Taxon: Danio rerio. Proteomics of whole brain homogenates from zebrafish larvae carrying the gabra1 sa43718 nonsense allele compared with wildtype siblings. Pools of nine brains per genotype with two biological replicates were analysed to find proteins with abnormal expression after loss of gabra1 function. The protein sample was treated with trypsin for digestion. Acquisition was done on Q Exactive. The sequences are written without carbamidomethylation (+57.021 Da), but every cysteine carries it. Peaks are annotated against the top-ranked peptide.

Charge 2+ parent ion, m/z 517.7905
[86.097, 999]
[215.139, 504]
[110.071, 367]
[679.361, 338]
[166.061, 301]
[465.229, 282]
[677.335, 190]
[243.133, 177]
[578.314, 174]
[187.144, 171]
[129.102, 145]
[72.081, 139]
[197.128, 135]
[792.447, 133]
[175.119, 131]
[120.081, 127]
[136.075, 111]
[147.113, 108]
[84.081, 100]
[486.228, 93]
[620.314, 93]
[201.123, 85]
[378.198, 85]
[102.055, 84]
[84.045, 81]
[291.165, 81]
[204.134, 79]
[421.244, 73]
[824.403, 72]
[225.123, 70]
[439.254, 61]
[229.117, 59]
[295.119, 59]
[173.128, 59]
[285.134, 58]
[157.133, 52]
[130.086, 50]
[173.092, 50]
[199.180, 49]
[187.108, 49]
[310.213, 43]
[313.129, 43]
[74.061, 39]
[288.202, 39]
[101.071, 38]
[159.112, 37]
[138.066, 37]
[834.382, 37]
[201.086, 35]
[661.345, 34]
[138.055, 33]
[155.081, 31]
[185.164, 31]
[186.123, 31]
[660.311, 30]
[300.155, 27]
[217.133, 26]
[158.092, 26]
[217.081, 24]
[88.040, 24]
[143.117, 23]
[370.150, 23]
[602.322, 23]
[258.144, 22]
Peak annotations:
147.113  y1
204.134  y2
291.165  y3
378.198  y4
465.229  y5
578.314  y6
679.361  y7
792.447  y8
243.133  b2
129.102  y1-H2O
130.086  y1-NH3
186.123  y2-H2O
187.108  y2-NH3
661.345  y7-H2O
225.123  b2-H2O
439.254  b4-H2O
102.055  a1
215.139  a2
173.128  int(LS-CO)
201.123  int(LS)
74.061  T immonium
84.045  E-H2O immonium
84.081  K-NH3 immonium
86.097  L/I immonium
Assignment: ELITLSSSGK (secure)
Modifications: none | Elemental formula: C44H79N11O17 | Mass error: +0.9 ppm | Cleavages seen: 8 of 9 | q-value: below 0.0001 | Source protein: Apolipoprotein B-100 (apoba, A0A8N7T7N7) | Order not fixed by the main ion series: E1-L2